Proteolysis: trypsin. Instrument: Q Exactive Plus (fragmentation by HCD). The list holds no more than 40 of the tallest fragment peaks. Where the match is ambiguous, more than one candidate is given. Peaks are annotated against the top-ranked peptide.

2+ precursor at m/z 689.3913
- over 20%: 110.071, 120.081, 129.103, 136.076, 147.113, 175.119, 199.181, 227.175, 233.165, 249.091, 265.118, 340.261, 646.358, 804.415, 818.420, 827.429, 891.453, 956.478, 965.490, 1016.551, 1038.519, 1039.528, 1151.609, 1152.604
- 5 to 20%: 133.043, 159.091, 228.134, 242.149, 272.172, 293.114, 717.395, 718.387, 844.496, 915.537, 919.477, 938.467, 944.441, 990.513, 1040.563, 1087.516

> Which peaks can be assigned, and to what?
{"120.081": "imm(F)", "175.119": "y1+", "199.181": "a2+", "227.175": "b2+", "340.261": "b3+", "646.358": "y6+", "717.395": "y7+", "804.415": "y8+", "891.453": "y9+", "1038.519": "y10+", "1039.528": "y10+ 13C", "1151.609": "y11+", "1152.604": "y11+ 13C"}

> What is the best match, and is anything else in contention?
LLLFSSATDAAIR [firm, 99%]

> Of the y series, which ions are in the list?
y1, y6, y7, y8, y9, y10 and y11.

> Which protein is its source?
Transducin beta-like protein 3 (TBL3, Q12788), residues 166 to 178.